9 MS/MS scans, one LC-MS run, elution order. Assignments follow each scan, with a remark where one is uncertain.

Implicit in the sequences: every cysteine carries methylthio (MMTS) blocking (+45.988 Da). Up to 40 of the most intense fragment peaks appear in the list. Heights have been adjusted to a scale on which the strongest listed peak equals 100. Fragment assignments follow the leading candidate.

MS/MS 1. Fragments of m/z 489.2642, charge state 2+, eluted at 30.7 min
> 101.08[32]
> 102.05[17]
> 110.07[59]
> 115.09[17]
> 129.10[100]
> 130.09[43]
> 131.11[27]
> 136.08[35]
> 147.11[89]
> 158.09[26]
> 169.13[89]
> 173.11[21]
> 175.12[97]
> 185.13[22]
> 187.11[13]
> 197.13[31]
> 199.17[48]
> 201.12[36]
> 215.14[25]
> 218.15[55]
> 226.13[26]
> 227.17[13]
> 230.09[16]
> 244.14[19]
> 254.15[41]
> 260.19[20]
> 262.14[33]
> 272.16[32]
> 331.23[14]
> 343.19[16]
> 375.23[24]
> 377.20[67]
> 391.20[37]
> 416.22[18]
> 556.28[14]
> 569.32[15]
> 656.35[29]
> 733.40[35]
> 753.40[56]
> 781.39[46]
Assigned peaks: none
Putative IDs: unknown

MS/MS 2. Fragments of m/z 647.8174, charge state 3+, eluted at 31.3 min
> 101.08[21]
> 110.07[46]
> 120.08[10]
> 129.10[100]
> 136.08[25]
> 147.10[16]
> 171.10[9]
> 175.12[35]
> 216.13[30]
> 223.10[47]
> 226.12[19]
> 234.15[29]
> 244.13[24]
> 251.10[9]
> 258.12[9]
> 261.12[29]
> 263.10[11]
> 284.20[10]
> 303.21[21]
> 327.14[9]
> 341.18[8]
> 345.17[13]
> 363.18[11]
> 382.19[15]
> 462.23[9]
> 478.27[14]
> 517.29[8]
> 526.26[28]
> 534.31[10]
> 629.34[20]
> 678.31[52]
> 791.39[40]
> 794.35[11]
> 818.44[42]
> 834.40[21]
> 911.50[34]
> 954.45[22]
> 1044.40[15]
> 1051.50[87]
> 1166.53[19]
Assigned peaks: none
Putative IDs: unknown
Several fragments fit a peptide of similar m/z: KDPYISEEASR [z=2] - b3 341.18, y4 462.23, y6 678.31, y7 791.39, y8 954.45, y9 1051.50, y10 1166.53

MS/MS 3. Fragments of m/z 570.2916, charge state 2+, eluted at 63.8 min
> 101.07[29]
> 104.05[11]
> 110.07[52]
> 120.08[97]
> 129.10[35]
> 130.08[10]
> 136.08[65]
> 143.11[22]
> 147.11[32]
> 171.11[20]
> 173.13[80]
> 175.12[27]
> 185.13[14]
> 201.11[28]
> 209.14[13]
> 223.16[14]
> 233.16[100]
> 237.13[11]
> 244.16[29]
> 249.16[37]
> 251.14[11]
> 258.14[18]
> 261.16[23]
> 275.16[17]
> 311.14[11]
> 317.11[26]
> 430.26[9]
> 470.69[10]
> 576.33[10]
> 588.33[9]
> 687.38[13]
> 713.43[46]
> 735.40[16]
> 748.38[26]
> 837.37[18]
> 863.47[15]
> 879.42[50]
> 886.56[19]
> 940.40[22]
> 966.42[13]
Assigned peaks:
mz,ion
147.11,y1 +K
576.33,y5
748.38,y7 +GD
879.42,y8 +M
261.16,b2 +FI
258.14,y2-17
233.16,a2
104.05,imm M
120.08,imm F
Putative IDs:
  FIMGDSTIQK	good, 85%
  none of these	speculative, 15%
Backbone bonds with an ion: 4 of 9

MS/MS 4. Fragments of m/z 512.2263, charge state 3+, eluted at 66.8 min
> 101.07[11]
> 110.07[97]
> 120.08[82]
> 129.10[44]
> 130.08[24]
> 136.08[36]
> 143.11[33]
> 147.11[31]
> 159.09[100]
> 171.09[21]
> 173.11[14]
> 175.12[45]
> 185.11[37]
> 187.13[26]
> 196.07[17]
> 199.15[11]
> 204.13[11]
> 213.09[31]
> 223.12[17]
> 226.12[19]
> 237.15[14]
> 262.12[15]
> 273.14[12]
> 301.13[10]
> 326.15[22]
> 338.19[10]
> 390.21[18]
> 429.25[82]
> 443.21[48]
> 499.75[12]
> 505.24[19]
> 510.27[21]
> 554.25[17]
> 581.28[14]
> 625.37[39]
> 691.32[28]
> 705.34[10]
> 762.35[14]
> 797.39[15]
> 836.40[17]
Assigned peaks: none
Putative IDs: no reliable match

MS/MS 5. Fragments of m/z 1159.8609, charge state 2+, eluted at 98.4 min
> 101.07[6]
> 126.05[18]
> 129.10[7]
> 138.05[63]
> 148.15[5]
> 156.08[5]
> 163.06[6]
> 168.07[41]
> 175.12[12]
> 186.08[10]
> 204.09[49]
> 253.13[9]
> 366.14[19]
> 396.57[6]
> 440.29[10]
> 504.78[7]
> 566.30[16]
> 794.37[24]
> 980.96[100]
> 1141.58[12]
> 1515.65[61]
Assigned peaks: none
Putative IDs: none found

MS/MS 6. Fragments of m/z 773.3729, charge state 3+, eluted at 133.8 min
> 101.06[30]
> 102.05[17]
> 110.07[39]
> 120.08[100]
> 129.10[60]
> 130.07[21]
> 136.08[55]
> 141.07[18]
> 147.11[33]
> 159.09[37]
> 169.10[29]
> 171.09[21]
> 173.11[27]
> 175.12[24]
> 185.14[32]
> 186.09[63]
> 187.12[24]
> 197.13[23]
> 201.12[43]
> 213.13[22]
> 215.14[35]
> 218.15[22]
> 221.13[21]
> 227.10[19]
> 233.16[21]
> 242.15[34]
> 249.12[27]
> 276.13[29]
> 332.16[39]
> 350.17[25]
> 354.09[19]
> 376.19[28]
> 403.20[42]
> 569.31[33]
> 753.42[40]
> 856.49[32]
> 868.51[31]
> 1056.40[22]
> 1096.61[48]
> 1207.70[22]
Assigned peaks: none
Putative IDs: unknown

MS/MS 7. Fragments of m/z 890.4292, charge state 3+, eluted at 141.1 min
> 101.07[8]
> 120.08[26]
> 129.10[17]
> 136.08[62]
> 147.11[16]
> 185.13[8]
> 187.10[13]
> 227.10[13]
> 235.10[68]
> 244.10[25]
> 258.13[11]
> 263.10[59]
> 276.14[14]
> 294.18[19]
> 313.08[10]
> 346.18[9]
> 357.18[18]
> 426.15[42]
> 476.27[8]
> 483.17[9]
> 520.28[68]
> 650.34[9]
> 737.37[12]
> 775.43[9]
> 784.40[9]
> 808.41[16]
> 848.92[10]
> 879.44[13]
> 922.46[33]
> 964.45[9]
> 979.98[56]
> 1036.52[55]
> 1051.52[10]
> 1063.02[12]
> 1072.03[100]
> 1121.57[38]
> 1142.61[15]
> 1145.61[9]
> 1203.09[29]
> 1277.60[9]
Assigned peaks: none
Putative IDs: unidentified

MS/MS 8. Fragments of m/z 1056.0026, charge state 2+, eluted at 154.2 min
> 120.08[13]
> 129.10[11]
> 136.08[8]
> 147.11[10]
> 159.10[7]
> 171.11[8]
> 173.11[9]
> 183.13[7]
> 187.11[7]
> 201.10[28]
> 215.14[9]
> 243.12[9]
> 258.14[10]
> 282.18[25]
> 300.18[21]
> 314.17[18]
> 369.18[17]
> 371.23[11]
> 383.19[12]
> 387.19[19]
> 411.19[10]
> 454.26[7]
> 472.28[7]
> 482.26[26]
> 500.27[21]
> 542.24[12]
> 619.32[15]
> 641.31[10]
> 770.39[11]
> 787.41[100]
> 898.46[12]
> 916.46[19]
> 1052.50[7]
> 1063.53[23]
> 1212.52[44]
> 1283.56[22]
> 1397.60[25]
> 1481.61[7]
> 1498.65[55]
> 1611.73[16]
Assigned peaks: none
Putative IDs: none found

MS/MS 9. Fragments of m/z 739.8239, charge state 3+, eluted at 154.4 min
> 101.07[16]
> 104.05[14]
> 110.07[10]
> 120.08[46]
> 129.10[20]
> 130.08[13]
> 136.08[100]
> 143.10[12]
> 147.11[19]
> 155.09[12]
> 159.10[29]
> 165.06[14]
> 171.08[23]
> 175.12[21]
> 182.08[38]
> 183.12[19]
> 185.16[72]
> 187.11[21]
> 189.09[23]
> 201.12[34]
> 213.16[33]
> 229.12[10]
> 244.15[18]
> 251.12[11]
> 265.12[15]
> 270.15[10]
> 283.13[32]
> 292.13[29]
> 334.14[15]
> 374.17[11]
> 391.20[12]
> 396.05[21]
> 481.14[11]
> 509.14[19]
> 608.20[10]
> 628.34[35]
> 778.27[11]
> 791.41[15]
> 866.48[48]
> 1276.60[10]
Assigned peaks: none
Putative IDs: not identified

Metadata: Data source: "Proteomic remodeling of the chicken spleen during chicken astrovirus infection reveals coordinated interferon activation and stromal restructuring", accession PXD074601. The sample originates from Gallus gallus. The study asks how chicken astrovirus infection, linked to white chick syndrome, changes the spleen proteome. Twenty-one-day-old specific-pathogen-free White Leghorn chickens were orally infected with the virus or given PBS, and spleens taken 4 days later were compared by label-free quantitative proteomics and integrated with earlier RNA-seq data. Spleen homogenized in SDS buffer, FASP digestion with trypsin/LysC after TCEP reduction and MMTS alkylation; nanoAcquity UPLC RP-18 160 min gradient, Q Exactive, data-dependent top-12 MS/MS, label-free quantification. The sample: strain: specific-pathogen-free White Leghorn; material: spleen; time: 4 days post-infection. Peptides were produced with trypsin as the protease. The mass spectrometer was Q Exactive.